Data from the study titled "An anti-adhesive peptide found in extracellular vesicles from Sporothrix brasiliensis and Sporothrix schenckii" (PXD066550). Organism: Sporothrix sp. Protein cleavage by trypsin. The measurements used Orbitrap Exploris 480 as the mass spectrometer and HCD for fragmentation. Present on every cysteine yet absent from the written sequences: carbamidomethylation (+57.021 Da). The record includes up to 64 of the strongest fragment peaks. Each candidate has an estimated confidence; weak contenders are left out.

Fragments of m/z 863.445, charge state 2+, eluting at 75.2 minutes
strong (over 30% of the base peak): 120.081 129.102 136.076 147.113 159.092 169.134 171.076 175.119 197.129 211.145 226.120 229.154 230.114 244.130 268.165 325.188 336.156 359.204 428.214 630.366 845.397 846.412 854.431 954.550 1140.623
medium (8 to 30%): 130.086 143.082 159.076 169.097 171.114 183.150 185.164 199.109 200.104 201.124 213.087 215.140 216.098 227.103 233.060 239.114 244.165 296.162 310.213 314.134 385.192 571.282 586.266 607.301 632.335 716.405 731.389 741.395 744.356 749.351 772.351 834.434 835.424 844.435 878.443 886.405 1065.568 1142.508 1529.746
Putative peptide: PVASCAWPVQPGMVVK 90%
Modified residues: only the fixed ones
Chemical formula: C78H124N20O20S2
Monoisotopic mass: 1724.8742 Da
Stretches of unproven order: P1-V2, S4-A6, P8-Q10, P11-V15
Ions assigned:
ion	m/z
y1	147.11
y6	630.37
y9	954.55
y10	1140.62
y14	1529.75
b2	197.13
b3	268.17
b6	586.27
b7	772.35
y1-H2O	129.10
y1-NH3	130.09
y2-NH3	229.15
y7-NH3	741.40
a2	169.13
precursor-H2O++	854.43
internal-PVQ	325.19
internal-PGMV	385.19
imm. W	159.09